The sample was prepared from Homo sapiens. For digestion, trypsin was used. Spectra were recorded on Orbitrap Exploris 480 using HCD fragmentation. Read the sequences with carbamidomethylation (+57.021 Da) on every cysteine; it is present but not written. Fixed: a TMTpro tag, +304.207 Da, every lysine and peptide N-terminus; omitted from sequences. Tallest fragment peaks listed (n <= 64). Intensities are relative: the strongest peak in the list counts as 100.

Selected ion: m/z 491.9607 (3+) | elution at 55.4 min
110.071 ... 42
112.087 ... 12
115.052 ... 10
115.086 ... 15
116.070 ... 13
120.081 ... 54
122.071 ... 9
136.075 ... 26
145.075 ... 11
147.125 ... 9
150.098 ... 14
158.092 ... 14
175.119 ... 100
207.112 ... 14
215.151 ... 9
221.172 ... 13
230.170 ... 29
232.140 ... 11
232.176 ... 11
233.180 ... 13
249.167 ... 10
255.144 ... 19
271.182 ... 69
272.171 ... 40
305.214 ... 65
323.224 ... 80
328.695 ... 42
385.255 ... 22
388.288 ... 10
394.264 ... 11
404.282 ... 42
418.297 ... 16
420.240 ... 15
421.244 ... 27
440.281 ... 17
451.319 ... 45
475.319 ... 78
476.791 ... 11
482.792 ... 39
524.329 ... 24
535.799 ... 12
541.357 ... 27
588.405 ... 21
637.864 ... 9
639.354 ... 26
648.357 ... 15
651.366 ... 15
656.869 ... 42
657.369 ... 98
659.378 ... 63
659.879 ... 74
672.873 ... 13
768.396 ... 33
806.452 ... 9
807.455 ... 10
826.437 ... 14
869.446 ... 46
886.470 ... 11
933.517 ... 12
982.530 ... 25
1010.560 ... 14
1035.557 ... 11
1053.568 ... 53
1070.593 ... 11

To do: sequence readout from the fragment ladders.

The precursor at m/z 491.9607, charge 3+, has a neutral mass of 1472.860 Da.

y ions, from the C-terminus, starting at water plus a proton (19.018):
y1 175.119: +156.101 = R
y2 272.171: +97.052 = P
y3 385.255: +113.084 = L/I
y4 541.357: +156.102 = R
y? 886.470: +345.113 = residues left unassigned
y? 1070.593: +184.123 = a gap that could be A + L/I
From: last y ion; to: whole peptide (MH+); difference: 403.27 = V with the terminal +304.21

b series | from N-terminus | start H+ (1.007):
b1 404.282: +403.275 = V with the terminal +304.21
b2 475.319: +71.037 = A
b3 588.405: +113.086 = L/I
b? 933.517: +345.112 = residues left unassigned

These steps get as far as VAL<345.112>RLPR, leaving the gaps open. Any L could be I.

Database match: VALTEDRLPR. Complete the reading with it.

Gap 345.112 -> TED (345.117)
The peptide's calculated mass is 1472.864 Da.

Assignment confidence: confident
Ions assigned:
* 112.087 = immonium R-NH3
* 158.092 = y1-NH3
* 175.119 = y1
* 255.144 = y2-NH3
* 271.182 = y4++
* 272.171 = y2
* 305.214 = tag ion
* 328.695 = y5++
* 385.255 = y3
* 404.282 = b1
* 475.319 = b2
* 524.329 = y4-NH3
* 535.799 = y9++
* 541.357 = y4
* 588.405 = b3
* 639.354 = y5-NH3
* 768.396 = y6-NH3
* 869.446 = y7-NH3
* 886.470 = y7
* 933.517 = b6
* 982.530 = y8-NH3
* 1053.568 = y9-NH3
* 1070.593 = y9